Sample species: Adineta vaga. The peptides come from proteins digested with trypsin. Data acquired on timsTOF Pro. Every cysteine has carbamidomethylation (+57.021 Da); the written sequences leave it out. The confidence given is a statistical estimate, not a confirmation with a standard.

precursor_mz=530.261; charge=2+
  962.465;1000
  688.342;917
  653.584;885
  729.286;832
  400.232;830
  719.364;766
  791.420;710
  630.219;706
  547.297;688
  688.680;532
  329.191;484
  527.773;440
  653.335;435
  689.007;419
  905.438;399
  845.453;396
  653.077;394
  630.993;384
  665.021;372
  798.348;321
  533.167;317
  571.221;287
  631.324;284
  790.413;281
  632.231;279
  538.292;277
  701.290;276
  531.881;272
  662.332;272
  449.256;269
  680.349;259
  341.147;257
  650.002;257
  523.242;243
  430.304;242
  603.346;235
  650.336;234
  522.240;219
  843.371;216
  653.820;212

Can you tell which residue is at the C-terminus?
It is lysine (K).

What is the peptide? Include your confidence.
PGDACEVLAK - near certain, 99%

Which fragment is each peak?
962.465 is y9, 729.286 is b7, 630.219 is b6, 905.438 is y8, 790.413 is y7, 701.290 is a7, 341.147 is b4, 430.304 is y4